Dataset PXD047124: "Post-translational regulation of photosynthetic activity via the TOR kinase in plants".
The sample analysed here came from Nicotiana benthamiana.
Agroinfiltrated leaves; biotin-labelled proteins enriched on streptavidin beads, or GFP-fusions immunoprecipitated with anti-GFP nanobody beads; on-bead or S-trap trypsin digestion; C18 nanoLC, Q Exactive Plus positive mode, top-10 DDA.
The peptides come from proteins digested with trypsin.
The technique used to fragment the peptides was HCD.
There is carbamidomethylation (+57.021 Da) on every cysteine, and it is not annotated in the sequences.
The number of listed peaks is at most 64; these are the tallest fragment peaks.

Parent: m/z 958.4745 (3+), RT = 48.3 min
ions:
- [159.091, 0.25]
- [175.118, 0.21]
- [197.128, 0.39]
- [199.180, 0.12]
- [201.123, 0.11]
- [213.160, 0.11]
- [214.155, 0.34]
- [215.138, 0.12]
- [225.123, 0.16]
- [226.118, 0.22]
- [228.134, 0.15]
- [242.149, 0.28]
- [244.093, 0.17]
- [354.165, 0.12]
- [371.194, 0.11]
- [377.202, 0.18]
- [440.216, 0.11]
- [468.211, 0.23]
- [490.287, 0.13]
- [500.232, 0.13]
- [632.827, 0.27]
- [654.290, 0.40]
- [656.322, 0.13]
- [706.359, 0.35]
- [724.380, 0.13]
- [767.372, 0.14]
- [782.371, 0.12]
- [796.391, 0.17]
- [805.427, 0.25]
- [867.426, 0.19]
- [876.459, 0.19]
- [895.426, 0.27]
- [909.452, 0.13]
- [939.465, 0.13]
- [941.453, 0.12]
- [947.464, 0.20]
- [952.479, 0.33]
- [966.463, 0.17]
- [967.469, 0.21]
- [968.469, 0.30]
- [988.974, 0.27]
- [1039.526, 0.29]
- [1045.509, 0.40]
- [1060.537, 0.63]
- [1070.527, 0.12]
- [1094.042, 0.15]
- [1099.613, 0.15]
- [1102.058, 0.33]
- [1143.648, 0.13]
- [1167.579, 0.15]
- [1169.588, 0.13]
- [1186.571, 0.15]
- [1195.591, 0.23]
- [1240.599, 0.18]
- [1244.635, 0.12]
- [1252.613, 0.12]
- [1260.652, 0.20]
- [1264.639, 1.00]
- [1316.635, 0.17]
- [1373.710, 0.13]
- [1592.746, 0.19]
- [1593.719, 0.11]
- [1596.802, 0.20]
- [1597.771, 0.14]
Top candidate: QLENWLIENHGFQPQYAVSELTEK
Match probability: 0.99
Mods: none; Calculated monoisotopic mass: 2872.4032 Da; Backbone bonds with an ion: 15 of 23; Stretches of unproven order: Q1-L2, N4-W5, E8-N9, G11-Q13, S19-E20, T22-K24
Peak identities: [(377.202, "y3 +TEK"), (490.287, "y4 +L"), (706.359, "y6 +SE"), (805.427, "y7 +V"), (876.459, "y8 +A"), (1039.526, "y9 +Y"), (1167.579, "y10 +Q"), (1264.639, "y11 +P"), (632.827, "y11^2"), (1596.802, "y14 +GFQ"), (867.426, "y15^2 +H"), (988.974, "y17^2 +EN"), (1045.509, "y18^2 +I"), (1102.058, "y19^2 +L"), (1316.635, "y22^2 +ENW"), (242.149, "b2 +QL"), (371.194, "b3 +E"), (1186.571, "y20-NH3^2"), (225.123, "b2-NH3"), (354.165, "b3-NH3"), (468.211, "b4-NH3"), (654.290, "b5-NH3"), (767.372, "b6-NH3"), (1592.746, "b13-NH3"), (796.391, "b13-H2O^2"), (1240.599, "b21-NH3^2"), (214.155, "a2"), (952.479, "p-H2O^3"), (197.128, "internal LT-H2O"), (215.138, "internal LT"), (226.118, "internal QP"), (244.093, "internal EN"), (159.091, "immonium W")]